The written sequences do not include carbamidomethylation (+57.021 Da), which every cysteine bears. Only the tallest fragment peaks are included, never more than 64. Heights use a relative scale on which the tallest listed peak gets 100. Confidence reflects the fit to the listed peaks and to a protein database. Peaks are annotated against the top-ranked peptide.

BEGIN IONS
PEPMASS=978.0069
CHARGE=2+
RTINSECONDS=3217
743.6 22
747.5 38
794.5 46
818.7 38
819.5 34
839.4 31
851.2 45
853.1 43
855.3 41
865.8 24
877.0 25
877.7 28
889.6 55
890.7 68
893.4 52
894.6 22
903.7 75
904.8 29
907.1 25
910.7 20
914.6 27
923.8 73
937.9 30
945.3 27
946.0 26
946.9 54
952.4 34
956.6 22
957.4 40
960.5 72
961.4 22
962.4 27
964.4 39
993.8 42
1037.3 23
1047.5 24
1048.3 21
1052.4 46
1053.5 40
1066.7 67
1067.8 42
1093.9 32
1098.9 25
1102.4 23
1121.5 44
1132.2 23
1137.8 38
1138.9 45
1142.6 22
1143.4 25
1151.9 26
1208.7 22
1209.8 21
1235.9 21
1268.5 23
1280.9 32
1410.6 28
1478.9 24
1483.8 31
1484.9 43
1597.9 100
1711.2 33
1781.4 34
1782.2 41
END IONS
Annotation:
  743.6 y(7)
  903.7 y(8)
  1066.7 y(9)
  1137.8 y(10)
  1208.7 y(11)
  914.6 y(17)++
  747.5 b(7)
  818.7 b(8)
  889.6 b(9)
  1483.8 b(14)
  904.8 y(8) 13C
  1067.8 y(9) 13C
  1209.8 y(11) 13C
Proposed peptide: [Formyl]-VGLTNYAAAYCTGLLLAR
Match probability: 40%
Observed mass: 1953.999 Da

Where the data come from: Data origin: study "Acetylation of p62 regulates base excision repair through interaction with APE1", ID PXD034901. The sample under study is from Homo sapiens. The study examines how acetylation of the autophagy adaptor p62 supports base excision repair through interaction with APE1. Proteins interacting with Flag-tagged acetylation-mimic p62 (K264Q) were purified from human cells and identified by LC-MS/MS. Sample conditions: material: cells; genotype: Flag-p62 K264Q (acetylation-mimic) expression; treatment: pull-down bait Flag-p62-K264Q; extract: Flag-M2 affinity purification. Peptides were produced with trypsin as the protease. Data were collected with CID fragmentation on LTQ Orbitrap Elite. Low-resolution MS/MS; allow 0.5 m/z on fragment masses.